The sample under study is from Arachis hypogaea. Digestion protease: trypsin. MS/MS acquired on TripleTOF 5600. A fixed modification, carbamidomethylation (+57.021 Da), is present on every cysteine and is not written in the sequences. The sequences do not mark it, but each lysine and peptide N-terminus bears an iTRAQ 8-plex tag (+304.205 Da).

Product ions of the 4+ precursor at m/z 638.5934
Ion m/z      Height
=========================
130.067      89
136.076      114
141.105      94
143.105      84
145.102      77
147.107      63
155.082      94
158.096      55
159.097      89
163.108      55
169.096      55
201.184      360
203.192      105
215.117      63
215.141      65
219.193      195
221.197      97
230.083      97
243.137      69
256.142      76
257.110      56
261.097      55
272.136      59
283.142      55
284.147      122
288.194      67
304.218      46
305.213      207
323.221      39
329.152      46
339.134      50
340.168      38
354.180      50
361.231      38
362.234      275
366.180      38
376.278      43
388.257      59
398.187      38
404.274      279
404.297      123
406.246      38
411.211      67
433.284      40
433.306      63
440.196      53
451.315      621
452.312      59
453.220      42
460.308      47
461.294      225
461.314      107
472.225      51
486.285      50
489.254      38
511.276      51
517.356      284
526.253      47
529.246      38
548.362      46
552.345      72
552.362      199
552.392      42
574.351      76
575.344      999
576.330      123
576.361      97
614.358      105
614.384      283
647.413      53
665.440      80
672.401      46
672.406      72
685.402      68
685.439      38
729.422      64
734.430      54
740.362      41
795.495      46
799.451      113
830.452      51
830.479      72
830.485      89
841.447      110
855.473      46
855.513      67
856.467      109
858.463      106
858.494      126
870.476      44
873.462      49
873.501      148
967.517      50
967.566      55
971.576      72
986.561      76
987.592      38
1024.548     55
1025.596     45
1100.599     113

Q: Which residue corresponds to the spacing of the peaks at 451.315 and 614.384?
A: The gap is 163.069, which matches tyrosine (Y), residue mass 163.063.

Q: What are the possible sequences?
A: GVNPWIEVDGGVGPANAYK
How sure: almost certain

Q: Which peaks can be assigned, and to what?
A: 136.076 [imm. Y] | 283.142 [PAN internal] | 305.213 [whole tag] | 362.234 [b1+] | 433.306 [a2+] | 451.315 [y1+] | 461.294 [b2+] | 575.344 [b3+] | 614.384 [y2+] | 672.401 [b4+] | 740.362 [PWIEVD internal] | 799.451 [y4+] | 830.479 [a5+] | 841.447 [b5-NH3+] | 858.463 [b5+] | 967.566 [y6+] | 971.576 [b6+] | 1100.599 [b7+]

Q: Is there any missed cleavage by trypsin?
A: There are none.

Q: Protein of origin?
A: ribulose-phosphate 3-epimerase (Ahy_A01g000120, A0A445EJH9), residues 222 to 240 (not unique: other genes encoding it, 1).

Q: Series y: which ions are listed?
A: y1, y2, y4 and y6.

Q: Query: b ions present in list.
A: b1, b2, b3, b4, b5, b6 and b7.